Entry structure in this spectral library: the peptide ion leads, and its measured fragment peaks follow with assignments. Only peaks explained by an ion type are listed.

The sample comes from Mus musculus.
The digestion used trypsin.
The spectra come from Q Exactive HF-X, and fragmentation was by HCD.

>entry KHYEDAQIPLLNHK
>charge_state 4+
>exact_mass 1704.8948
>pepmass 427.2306
Peak	mass/charge	abundance	ion
1	129.103	100	y1-H2O
2	130.087	29	y1-NH3
3	136.076	84	imm Y
4	147.113	41	y1
5	211.145	16	int. IP
6	252.109	16	int. NH
7	266.162	23	b2
8	284.171	30	y2
9	361.224	26	y6++
10	365.195	14	int. LNH
11	372.671	18	b6++
12	381.184	50	y3-NH3
13	398.214	26	y3
14	436.700	20	b7++
15	511.300	41	y4
16	624.386	24	y5
17	704.406	12	y6-NH3
18	721.436	58	y6
19	727.314	10	b6-NH3
20	744.330	23	b6
21	855.363	10	b7-NH3
22	872.388	33	b7
P(correct): 99%

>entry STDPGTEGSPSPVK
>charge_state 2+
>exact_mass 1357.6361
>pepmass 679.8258
Peak	mass/charge	abundance	ion
1	129.102	70	y1-H2O
2	147.113	46	y1
3	171.077	47	b2-H2O
4	286.103	33	b3-H2O
5	304.114	12	b3
6	343.238	14	y3
7	519.271	20	y11-H2O++
8	527.327	12	y5
9	528.270	100	y11++
10	671.376	29	y7
11	800.423	21	y8
12	901.470	12	y9
13	958.493	22	y10
14	1055.539	48	y11
P(correct): 99%